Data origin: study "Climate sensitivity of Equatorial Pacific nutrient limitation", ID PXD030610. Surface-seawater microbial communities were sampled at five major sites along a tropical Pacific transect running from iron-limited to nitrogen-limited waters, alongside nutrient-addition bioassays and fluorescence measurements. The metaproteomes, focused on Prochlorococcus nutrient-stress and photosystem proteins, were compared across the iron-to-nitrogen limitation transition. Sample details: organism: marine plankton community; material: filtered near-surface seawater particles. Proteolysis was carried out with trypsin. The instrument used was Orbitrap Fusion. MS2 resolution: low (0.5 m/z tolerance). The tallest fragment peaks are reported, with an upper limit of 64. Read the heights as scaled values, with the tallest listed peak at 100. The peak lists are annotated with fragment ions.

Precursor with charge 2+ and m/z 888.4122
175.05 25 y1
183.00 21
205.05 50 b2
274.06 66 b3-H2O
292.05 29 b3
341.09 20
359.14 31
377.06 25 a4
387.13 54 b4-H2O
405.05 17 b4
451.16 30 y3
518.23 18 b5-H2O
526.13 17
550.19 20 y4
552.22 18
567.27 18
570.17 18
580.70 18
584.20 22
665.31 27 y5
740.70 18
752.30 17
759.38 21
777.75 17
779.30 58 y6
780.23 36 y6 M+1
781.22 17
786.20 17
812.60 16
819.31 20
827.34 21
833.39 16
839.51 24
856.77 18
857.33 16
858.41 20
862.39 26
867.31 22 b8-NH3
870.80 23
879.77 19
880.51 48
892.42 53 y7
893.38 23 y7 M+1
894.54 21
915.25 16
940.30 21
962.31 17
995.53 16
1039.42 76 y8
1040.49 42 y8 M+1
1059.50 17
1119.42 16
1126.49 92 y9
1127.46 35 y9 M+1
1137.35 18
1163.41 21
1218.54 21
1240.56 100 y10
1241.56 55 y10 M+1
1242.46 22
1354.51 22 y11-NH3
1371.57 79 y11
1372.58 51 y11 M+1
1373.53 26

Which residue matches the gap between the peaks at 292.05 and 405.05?
Peak-to-peak difference 113.00; matches leucine or isoleucine (L/I), residue mass 113.08.

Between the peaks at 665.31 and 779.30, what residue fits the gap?
Subtraction gives 113.99, which matches the residue mass of asparagine (N) (114.04).

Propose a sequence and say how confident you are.
GM[Oxidation]SIMNSFINDVFER, probability 99%

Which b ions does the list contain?
b2, b3 and b4.